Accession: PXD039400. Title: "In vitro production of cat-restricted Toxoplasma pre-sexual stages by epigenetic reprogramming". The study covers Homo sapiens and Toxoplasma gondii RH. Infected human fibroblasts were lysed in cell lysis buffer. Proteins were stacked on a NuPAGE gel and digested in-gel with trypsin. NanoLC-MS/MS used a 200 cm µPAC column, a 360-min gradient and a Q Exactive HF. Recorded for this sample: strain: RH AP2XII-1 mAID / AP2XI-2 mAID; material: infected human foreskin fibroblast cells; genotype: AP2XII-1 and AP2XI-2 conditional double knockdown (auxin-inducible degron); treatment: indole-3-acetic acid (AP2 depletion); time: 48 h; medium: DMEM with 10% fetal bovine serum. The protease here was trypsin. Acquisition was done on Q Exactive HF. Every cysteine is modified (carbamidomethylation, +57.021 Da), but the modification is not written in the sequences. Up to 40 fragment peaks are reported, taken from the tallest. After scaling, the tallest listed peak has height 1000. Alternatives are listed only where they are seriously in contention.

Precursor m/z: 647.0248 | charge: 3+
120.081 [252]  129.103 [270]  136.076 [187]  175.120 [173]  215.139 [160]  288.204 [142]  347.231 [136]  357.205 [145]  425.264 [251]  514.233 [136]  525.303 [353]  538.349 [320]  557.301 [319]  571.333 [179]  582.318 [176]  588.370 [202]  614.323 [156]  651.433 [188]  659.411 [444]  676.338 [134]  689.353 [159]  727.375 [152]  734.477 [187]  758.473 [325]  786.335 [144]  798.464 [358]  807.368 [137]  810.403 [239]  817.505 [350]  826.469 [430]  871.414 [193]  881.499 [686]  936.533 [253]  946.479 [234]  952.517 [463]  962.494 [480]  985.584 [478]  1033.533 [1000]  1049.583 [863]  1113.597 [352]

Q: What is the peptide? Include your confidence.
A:
1. VKELLENPAM(+15.99)M(+15.99)LLHLR | 99%

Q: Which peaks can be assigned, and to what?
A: 826.47 b7, 798.46 y6, 525.30 y9-CH4SO++, 1113.60 y9, 538.35 y4, 557.30 y9++, 425.26 y3, 651.43 y5, 175.12 y1, 614.32 y10++, 288.20 y2

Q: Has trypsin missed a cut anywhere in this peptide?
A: 1, namely after K2.

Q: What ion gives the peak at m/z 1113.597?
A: m/z: 1113.597 | Ion: y9 | Description: the last 9 residues (PAMMLLHLR), charge 1+